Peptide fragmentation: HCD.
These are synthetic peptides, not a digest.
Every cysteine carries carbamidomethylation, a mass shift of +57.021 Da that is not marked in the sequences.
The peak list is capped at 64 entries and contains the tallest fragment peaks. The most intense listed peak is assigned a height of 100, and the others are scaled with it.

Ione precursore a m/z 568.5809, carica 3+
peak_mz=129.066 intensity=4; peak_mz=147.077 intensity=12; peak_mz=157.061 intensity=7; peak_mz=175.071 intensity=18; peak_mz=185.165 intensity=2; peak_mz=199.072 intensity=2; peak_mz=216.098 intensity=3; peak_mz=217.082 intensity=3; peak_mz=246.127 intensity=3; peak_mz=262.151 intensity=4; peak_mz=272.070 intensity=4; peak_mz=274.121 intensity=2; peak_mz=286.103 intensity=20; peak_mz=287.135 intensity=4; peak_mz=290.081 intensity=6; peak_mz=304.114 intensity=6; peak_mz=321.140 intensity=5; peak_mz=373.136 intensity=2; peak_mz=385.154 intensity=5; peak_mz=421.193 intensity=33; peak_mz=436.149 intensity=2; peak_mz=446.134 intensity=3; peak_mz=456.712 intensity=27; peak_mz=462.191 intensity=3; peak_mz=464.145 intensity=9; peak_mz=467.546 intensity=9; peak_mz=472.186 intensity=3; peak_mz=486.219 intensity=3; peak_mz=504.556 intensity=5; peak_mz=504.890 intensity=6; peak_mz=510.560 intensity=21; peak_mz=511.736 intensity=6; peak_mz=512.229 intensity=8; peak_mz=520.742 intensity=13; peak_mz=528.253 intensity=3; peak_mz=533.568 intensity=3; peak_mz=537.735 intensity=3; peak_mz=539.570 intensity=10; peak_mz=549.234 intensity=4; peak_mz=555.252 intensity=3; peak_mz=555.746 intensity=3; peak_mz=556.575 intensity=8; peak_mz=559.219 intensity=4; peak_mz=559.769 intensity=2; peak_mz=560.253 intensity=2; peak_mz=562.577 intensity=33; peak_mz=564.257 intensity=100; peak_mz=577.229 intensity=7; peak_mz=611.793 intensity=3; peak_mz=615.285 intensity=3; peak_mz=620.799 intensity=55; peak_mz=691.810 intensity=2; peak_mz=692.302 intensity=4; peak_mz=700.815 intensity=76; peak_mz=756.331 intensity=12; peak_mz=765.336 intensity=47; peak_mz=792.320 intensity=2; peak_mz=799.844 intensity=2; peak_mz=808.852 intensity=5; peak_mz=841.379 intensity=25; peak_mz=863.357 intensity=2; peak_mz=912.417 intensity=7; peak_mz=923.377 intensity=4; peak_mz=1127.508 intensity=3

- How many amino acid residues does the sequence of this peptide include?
  15 amino acid residues.

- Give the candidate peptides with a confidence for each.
  SSECLSQAPESHESR (confidence 0.99)

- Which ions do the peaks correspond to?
  564.26 [y10^2], 700.82 [y12^2], 620.80 [y11^2], 765.34 [y13^2], 562.58 [precursor-H2O^3], 421.19 [y7^2], 456.71 [y8^2], 841.38 [y7], 510.56 [y13^3], 286.10 [b3-H2O], 175.07 [b2], 520.74 [y9^2], 147.08 [a2], 756.33 [y13-H2O^2], 539.57 [y14^3], 464.15 [b4], 467.55 [y12^3], 512.23 [y9-NH3^2], 577.23 [b5], 157.06 [b2-H2O], 912.42 [y8], 511.74 [y9-H2O^2], 304.11 [b3], 290.08 [internal EC], 808.85 [y14^2], 692.30 [y12-NH3^2], 272.07 [internal EC-H2O], 262.15 [y2], 549.23 [a5], 559.22 [b5-H2O], 287.14 [internal SQA], 611.79 [y11-H2O^2], 216.10 [internal SQ], 555.75 [y10-NH3^2], 615.29 [y5], 217.08 [internal SE], 555.25 [y10-H2O^2], 1127.51 [y10], 246.13 [internal CL-CO], 446.13 [b4-H2O], 528.25 [y4], 863.36 [b8], 199.07 [internal SE-H2O], 799.84 [y14-H2O^2], 436.15 [a4], 274.12 [internal CL], 792.32 [b7], 691.81 [y12-H2O^2]